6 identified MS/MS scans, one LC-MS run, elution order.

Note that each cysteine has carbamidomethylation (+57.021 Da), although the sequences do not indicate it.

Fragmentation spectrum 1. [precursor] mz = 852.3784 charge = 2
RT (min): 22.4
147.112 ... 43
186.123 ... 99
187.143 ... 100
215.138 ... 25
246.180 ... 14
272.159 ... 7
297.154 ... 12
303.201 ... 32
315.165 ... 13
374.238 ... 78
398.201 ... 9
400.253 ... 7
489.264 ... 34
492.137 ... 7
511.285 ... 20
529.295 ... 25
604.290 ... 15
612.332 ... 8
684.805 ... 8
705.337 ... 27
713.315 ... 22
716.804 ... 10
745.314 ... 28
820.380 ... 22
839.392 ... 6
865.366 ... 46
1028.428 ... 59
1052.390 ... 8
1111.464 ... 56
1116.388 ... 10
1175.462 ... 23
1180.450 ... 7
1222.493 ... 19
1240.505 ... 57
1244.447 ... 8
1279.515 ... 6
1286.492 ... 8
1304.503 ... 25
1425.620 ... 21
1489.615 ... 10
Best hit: TLGKEM[Oxidation]YCTDDAGVK (0.99)
What each peak is:
187.14,a2
186.12,int GK
374.24,y4
1028.43,y9
1240.51,y11-CH4SO
1111.46,y10-CH4SO
865.37,y8
147.11,y1
489.26,y5
303.20,y3
745.31,y13++
705.34,y7
1304.50,y11
529.30,b5
215.14,b2
1175.46,y10
820.38,p-CH4SO++
713.32,y13-CH4SO++
1425.62,y13-CH4SO
511.29,b5-H2O
604.29,y6
246.18,y2
315.17,int GKE
297.15,int GKE-H2O
1489.62,y13
716.80,y12++
1286.49,y11-H2O
684.81,y12-CH4SO++
612.33,b6-CH4SO
400.25,b4
272.16,b3
492.14,int CTDD
839.39,b7

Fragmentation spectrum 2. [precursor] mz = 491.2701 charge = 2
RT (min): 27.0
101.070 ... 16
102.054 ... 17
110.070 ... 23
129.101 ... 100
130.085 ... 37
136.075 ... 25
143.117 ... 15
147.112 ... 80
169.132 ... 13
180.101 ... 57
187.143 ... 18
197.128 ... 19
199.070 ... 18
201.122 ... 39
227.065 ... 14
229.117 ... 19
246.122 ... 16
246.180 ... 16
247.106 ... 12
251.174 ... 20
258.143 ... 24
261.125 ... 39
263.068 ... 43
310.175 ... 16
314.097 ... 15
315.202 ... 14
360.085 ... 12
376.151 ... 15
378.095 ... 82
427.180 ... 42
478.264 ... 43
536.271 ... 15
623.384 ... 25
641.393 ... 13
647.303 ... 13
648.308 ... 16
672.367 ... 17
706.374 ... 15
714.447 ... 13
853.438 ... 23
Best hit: KFDIPAYK (0.99)
What each peak is:
129.10,y1-H2O
147.11,y1
478.26,y4
130.09,y1-NH3
136.08,immonium Y
853.44,y7
672.37,b6
310.18,y2
706.37,y6

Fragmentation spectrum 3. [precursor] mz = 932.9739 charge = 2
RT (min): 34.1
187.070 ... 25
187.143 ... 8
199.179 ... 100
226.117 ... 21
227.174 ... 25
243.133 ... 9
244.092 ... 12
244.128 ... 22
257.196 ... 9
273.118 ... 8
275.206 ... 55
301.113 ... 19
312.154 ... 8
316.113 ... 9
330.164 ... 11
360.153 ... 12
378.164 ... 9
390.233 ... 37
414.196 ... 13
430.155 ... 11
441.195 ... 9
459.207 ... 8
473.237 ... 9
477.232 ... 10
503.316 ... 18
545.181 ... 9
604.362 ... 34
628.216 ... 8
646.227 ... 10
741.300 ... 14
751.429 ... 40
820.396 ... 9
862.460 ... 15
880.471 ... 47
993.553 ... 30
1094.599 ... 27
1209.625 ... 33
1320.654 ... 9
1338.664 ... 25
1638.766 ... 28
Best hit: LLGGGEEDTIEFTIDKK (0.99)
What each peak is:
199.18,a2
275.21,y2
880.47,y7
751.43,y6
390.23,y3
604.36,y5
1209.63,y10
993.55,y8
1638.77,y15
1094.60,y9
227.17,b2
1338.66,y11
187.07,int GE
244.13,int DK
301.11,int GGGE
503.32,y4
862.46,y7-H2O
244.09,int GGE
360.15,int EFT-H2O
330.16,int DTI
477.23,int FTID
316.11,int GEE
257.20,y2-H2O
378.16,int EFT
243.13,int IE
1320.65,y11-H2O
459.21,int EDTI
312.15,int DTI-H2O

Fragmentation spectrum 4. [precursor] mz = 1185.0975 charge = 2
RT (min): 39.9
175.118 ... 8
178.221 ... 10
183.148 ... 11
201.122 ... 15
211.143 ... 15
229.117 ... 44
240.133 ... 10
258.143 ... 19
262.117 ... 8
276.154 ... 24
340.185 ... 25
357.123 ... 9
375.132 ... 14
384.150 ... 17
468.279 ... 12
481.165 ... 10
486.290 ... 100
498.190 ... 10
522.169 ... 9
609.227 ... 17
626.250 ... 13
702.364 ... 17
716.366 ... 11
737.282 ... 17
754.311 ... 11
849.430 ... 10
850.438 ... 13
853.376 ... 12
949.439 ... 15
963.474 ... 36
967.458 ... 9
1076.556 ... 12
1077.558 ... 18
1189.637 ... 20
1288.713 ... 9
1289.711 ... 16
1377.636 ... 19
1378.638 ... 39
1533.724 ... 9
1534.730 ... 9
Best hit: VEVPDGNNQQVLINFSEPLEK (0.90)
What each peak is:
486.29,y4
229.12,b2
963.47,y8
340.19,int EPL
276.15,y2
1189.64,y10
258.14,y2-H2O
702.36,y6
384.15,int PDGN
201.12,a2
211.14,int PL
626.25,int PDGNNQ
468.28,y4-H2O
1076.56,y9
183.15,int PL-CO
849.43,y7
498.19,int PDGNN
1288.71,y11
262.12,int NF

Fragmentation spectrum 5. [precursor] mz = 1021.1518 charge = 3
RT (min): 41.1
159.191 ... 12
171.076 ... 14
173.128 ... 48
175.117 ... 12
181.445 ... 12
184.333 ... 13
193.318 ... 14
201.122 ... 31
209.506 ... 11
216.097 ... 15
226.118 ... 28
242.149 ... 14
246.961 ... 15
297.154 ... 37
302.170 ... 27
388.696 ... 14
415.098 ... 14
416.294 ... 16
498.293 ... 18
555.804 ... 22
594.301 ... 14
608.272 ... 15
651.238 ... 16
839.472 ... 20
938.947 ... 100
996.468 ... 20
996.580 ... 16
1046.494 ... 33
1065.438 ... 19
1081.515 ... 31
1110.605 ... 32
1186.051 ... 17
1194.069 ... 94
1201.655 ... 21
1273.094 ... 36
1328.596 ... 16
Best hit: SLTSQGTPQAVDNYYNPDDRLLSFFGR (0.90)
What each peak is:
938.95,y15++
1194.07,y20++
173.13,a2
297.15,int PQA
1273.09,y22++
1110.61,y9
201.12,b2
1081.52,y18++
226.12,int PQ
302.17,b3
555.80,y9++
839.47,y7
996.47,y16++
498.29,y8++
216.10,int SQ
175.12,y1

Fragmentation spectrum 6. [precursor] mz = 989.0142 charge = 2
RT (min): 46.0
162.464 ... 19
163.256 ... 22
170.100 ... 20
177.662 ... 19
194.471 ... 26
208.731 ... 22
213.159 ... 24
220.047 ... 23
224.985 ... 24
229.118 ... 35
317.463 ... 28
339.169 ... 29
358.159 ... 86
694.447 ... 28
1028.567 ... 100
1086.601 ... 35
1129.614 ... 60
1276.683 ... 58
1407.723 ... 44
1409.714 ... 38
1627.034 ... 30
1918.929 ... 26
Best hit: IDEIVMFTPLTVENISR (0.90)
What each peak is:
1028.57,y9
358.16,b3
1129.61,y10
1276.68,y11
1407.72,y12
229.12,b2
213.16,int IV

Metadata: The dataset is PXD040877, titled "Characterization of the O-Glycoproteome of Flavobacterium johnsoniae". The sample was sourced from Flavobacterium johnsoniae UW101. Sample details: strain: UW101; material: soluble fraction; extract: SDS-PAGE gel bands, trypsin digest. The peptides result from digestion with trypsin. The spectra were recorded on Orbitrap Fusion Lumos.